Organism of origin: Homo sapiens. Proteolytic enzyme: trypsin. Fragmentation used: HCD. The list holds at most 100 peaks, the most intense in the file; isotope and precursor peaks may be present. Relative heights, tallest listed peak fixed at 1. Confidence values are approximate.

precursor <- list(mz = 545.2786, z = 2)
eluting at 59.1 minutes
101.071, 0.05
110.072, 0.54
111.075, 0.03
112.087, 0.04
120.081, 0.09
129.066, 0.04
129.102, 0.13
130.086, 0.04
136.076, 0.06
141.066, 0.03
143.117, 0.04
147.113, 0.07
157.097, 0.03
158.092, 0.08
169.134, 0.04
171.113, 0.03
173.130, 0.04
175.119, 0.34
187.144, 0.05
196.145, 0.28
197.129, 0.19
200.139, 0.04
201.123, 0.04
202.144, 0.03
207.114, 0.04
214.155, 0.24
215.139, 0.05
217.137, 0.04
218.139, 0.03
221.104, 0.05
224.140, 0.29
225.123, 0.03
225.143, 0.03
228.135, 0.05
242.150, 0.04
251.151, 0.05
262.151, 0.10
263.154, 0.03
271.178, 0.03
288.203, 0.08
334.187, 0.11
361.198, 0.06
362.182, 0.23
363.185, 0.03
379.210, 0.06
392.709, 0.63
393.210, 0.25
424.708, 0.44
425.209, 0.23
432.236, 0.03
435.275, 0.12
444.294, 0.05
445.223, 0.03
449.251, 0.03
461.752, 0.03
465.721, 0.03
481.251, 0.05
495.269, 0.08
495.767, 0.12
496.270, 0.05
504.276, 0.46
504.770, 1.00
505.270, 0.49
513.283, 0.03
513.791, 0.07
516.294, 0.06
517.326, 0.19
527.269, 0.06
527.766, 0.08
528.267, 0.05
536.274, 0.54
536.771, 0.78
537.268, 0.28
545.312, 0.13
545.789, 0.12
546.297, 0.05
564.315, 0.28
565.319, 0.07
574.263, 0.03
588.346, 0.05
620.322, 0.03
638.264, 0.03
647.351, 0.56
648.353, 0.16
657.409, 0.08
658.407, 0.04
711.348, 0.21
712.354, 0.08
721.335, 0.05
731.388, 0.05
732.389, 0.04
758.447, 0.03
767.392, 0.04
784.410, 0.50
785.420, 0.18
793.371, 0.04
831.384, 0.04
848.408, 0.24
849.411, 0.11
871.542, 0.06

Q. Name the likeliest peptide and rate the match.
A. QLHM[Oxidation]EFLR
Probability: 0.99
Could also be: nothing close

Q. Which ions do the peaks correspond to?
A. parent-NH3(2+) at 536.771 | y6-CH4SO(2+) at 392.709 | y5-CH4SO at 647.351 | imm(H) at 110.072 | parent-H2O(2+) at 536.274 | y6-CH4SO at 784.410 | y6(2+) at 424.708 | y1 at 175.119 | b2-H2O at 224.140 | y4 at 564.315 | parent-NH3(2+) iso1 at 537.268 | y6-CH4SO(2+) iso1 at 393.210 | a2 at 214.155 | y6 at 848.408 | b3-NH3 at 362.182 | y6(2+) iso1 at 425.209 | y5 at 711.348 | y6-CH4SO iso1 at 785.420 | y5-CH4SO iso1 at 648.353 | y3 at 435.275 | y6 iso1 at 849.411 | imm(F) at 120.081 | y1-NH3 at 158.092 | y2 at 288.203 | y5 iso1 at 712.354 | y4 iso1 at 565.319 | b3 at 379.210 | b3-H2O at 361.198 | y7(2+) at 481.251 | int(LH) at 251.151 | a1 at 101.071 | b2 at 242.150 | imm(R-NH3) at 112.087 | y6-NH3 at 831.384 | parent-CH4SO(2+) at 513.283 | b5-NH3 at 638.264 | imm(H) iso1 at 111.075 | b2-NH3 at 225.123 | y7-CH4SO(2+) at 449.251 | b3-NH3 iso1 at 363.185 | b2-H2O iso1 at 225.143 | y2-NH3 at 271.178